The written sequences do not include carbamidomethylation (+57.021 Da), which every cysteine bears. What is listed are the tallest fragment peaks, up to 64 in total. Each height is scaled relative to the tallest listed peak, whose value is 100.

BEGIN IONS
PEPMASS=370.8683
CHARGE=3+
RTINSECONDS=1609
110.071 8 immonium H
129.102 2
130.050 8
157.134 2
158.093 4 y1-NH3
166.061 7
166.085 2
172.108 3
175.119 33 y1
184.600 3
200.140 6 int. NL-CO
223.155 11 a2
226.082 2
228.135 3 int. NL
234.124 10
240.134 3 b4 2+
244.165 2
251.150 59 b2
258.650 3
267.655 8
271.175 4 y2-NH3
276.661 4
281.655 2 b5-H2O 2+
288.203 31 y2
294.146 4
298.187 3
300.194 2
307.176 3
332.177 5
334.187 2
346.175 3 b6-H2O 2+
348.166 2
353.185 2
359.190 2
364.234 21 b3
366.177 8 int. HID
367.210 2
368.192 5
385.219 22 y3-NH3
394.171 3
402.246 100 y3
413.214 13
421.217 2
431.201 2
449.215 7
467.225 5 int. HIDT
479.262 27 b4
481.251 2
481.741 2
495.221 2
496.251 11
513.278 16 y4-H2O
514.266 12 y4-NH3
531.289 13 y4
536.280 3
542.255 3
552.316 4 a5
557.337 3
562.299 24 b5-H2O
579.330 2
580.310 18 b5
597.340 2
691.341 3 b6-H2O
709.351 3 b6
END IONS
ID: LHIDTENLR 99%
Modifications: none
Elemental formula: C47H79N15O16
Monoisotopic mass: 1109.5829 Da
Precursor mass error: +0.1 ppm
Bonds covered: 7 of 8
Neutral mass: 1109.583 Da
Residues whose order the peaks leave open: L1-H2

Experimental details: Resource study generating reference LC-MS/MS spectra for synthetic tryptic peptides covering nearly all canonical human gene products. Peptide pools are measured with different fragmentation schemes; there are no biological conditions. These are HCD spectra. No biological sample was used; the peptides were synthesised.